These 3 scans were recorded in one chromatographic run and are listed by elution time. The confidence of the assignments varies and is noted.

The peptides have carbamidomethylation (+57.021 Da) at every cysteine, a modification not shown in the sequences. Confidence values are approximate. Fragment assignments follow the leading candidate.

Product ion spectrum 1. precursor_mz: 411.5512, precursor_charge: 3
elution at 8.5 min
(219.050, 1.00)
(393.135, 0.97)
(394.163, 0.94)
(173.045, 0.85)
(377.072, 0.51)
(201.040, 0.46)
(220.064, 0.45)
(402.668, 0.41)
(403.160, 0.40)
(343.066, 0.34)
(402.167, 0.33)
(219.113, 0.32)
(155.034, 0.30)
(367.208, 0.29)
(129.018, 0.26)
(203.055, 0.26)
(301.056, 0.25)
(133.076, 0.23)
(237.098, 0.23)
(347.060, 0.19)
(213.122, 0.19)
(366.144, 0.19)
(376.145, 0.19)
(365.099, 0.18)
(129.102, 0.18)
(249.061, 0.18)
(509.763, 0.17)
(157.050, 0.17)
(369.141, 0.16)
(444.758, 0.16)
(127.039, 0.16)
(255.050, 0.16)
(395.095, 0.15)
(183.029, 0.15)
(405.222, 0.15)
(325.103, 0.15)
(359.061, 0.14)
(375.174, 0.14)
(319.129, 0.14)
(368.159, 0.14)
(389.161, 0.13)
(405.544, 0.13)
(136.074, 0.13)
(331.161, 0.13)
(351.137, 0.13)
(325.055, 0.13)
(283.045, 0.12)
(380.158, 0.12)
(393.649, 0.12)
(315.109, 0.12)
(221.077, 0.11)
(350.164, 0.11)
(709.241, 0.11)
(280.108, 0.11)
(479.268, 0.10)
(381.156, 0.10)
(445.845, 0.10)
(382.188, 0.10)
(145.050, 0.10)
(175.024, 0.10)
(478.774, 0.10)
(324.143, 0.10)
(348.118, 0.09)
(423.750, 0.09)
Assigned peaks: y1-H2O 129.102, y6++ 367.208, b3-H2O 369.141, parent-H2O+++ 405.544, y7++ 423.750, y8-H2O++ 478.774, y8-NH3++ 479.268
Candidate: EEQLKETVEK [0.30]

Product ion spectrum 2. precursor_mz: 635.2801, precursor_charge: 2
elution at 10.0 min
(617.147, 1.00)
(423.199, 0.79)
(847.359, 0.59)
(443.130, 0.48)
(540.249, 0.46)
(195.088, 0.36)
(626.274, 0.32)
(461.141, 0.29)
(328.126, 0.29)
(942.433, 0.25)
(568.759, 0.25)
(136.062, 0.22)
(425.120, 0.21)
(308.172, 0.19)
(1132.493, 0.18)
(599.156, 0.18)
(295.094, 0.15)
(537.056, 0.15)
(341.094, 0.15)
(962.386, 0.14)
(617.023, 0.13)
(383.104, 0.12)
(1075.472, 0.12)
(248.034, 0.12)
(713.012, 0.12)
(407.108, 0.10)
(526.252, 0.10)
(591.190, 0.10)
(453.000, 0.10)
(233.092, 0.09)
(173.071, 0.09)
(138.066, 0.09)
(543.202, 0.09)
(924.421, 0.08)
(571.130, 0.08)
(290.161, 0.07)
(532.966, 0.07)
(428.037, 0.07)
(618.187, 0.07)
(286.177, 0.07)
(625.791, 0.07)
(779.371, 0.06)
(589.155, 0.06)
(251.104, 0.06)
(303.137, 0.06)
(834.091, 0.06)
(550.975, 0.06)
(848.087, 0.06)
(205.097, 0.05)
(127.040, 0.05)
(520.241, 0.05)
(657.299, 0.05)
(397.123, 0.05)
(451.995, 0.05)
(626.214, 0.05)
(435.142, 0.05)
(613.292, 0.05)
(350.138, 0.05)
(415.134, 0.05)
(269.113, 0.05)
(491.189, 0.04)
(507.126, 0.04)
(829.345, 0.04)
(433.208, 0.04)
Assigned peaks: b2 195.088, b3-H2O 290.161, b3 308.172, y3 328.126, b4 423.199, y4 491.189, internal-PTGTY 520.241, b10++ 540.249, b11++ 568.759, parent-H2O++ 626.274, internal-PTGTYH 657.299, b8 779.371, y8-H2O 829.345, y8 847.359, b9-H2O 924.421, b9 942.433, y9 962.386, y10 1075.472, y11 1132.493
Candidate: HGIDPTGTYHGD [0.99]

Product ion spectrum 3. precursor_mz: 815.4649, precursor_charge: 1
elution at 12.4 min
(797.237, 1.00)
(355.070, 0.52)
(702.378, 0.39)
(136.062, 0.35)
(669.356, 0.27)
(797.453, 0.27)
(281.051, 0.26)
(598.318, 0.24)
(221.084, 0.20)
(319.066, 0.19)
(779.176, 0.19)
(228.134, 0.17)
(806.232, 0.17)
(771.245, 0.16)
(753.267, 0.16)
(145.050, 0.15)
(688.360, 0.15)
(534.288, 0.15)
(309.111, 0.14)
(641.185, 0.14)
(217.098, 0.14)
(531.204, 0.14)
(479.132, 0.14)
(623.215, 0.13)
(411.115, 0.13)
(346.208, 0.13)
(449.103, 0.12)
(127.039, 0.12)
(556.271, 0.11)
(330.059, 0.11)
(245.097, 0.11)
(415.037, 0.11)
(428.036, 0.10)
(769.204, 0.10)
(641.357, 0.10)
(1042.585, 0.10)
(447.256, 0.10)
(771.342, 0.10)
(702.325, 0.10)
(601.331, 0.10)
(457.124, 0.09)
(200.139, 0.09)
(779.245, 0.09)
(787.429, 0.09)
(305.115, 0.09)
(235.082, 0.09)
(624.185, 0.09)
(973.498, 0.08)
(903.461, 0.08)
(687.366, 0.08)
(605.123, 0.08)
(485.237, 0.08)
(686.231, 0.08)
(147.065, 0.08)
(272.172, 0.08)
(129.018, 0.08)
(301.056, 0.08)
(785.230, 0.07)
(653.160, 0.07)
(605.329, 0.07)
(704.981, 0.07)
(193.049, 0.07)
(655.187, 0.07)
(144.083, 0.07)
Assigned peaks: y2-H2O 200.139, y4 346.208, y5 447.256, y6 534.288, b7 598.318, y7 605.329, a8 641.357, b8 669.356, y8 702.378, parent-H2O 797.453
Candidate: IPASTGAAK [0.98]

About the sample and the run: Taxon: Homo sapiens. Conditions of this sample: strain: A375; material: melanoma cells; genotype: wild type; extract: MHC class I immunopeptides (mild acid elution); method: Orbitrap Astral, data dependent acquisition. The spectra come from peptides that were not subjected to protease digestion. The fragments were produced by HCD.